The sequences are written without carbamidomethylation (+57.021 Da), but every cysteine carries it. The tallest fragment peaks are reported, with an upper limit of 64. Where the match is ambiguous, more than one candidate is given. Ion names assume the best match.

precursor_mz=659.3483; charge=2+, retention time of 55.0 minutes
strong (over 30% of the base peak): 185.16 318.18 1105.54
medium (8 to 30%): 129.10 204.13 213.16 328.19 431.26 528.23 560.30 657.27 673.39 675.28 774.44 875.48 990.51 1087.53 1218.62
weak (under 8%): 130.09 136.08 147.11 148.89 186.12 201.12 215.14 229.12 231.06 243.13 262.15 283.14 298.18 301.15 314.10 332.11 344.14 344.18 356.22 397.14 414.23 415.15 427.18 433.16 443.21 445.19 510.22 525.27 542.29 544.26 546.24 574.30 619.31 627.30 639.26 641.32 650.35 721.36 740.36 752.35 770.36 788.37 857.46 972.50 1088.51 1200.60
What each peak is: 147.11: y1, 204.13: y2, 318.18: y3, 431.26: y4, 560.30: y5, 673.39: y6, 774.44: y7, 875.48: y8, 990.51: y9, 1105.54: y10, 1218.62: y11, 213.16: b2, 328.19: b3, 443.21: b4, 544.26: b5, 129.10: y1-H2O, 130.09: y1-NH3, 186.12: y2-H2O, 301.15: y3-NH3, 414.23: y4-NH3, 542.29: y5-H2O, 972.50: y9-H2O, 1087.53: y10-H2O, 1088.51: y10-NH3, 1200.60: y11-H2O, 627.30: b6-H2O, 185.16: a2, 650.35: parent-H2O^2+, 201.12: int LD-CO, 215.14: int TL, 229.12: int LD, 231.06: int DD, 243.13: int LE, 314.10: int DDT-H2O, 332.11: int DDT, 344.14: int LDD, 344.18: int TLE, 356.22: int LEI, 433.16: int DDTT, 445.19: int LDDT
Rank 1: VLDDTTLEINGK (0.99)
Modifications: none
Elemental formula: C56H96N14O22
Precursor mass error: -0.2 ppm
Protein: Glyceraldehyde-3-phosphate dehydrogenase (KIW84_010293, A0A9D5BDK3)
Residues: 142-153
Taxon: Pisum sativum

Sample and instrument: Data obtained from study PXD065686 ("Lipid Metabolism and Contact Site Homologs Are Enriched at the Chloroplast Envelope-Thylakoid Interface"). The origin of the sample is Lathyrus oleraceus. Enzyme used for proteolysis: trypsin. Data were collected on Orbitrap Eclipse.